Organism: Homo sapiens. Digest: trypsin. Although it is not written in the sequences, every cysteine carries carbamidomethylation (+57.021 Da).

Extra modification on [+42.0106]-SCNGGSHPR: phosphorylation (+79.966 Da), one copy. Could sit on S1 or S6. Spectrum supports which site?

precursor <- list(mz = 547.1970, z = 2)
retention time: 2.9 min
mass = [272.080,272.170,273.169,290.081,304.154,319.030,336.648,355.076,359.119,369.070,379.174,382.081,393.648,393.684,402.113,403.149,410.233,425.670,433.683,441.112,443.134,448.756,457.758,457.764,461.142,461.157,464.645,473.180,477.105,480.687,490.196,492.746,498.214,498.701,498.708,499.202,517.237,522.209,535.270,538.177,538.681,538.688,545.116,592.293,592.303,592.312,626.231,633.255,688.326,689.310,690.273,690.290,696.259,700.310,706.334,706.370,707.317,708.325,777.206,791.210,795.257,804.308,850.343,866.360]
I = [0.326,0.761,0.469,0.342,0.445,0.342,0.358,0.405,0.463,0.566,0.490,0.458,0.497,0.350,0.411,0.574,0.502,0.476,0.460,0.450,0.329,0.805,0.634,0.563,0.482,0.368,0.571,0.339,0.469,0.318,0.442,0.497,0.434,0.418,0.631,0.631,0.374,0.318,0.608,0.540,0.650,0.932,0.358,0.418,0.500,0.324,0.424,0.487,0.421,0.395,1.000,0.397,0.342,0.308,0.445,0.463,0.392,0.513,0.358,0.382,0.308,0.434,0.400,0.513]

Take b4 at 461.142, y5 at 633.255 and y6 at 690.273: this evidence fits S6 and not S1. [+42.0106]-SCNGGS[+79.9663]HPR, with S6 as the site.

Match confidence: 0.99
Fragment annotation: 272.170 -> y2 +PR, 633.255 -> y5 +GS[+79.9663]H, 690.273 -> y6 +G, 804.308 -> y7 +N, 290.081 -> b2 +[+42.0106]-SC, 461.142 -> b4 +NG, 535.270 -> y5-H3PO4, 592.293 -> y6-H3PO4, 706.334 -> y7-H3PO4, 393.648 -> y7-H2O²⁺, 866.360 -> y8-H3PO4, 433.683 -> y8-H3PO4²⁺, 443.134 -> b4-H2O, 498.214 -> prec-H3PO4²⁺, 538.688 -> prec-NH3²⁺, 402.113 -> int(S[+79.9663]HP)